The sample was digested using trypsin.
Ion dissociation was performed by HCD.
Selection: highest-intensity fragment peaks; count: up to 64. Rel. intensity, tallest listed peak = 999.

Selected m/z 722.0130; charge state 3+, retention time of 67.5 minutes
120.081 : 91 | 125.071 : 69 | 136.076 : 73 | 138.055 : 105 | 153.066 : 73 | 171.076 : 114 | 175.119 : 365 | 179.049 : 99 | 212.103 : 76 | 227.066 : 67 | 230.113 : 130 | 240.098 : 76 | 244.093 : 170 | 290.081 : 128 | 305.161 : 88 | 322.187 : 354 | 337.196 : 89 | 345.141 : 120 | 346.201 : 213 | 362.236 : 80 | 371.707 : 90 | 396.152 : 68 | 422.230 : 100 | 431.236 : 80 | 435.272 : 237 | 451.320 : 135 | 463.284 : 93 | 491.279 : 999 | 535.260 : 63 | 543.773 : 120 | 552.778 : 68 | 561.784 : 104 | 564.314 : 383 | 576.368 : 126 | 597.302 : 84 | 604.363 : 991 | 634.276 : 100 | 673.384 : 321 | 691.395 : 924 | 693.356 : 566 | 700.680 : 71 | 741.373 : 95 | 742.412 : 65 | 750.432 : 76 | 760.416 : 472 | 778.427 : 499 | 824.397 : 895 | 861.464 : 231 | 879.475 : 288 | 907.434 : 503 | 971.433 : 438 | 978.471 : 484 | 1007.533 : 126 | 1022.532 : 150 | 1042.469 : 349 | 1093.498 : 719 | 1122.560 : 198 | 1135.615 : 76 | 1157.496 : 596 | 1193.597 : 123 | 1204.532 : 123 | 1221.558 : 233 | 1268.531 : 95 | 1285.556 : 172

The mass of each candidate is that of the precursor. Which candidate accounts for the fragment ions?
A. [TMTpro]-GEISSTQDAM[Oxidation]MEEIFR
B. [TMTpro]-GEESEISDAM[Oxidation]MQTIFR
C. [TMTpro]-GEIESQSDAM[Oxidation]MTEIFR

Candidate A. Totals of matched b and y ions: 19 for A, 5 for B and 7 for C.

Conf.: probable, 95%
Labelled peaks: immonium F 120.081, y1 175.119, int. TQ-H2O 212.103, int. TQ 230.113, int. QD 244.093, y2-NH3 305.161, y2 322.187, int. TQD 345.141, b1 362.236, y3 435.272, a2 463.284, b2 491.279, y4 564.314, a3 576.368, b3 604.363, y10-H2O^2 634.276, b4-H2O 673.384, b4 691.395, y5 693.356, precursor-CH4SO^3 700.680, a5 750.432, b5-H2O 760.416, b5 778.427, y6 824.397, b6-H2O 861.464, b6 879.475, y7-CH4SO 907.434, y7 971.433, y8-CH4SO 978.471, b7 1007.533, y8 1042.469, y9-CH4SO 1093.498, b8 1122.560, y9 1157.496, b9 1193.597, y10-CH4SO 1221.558, y10-NH3 1268.531, y10 1285.556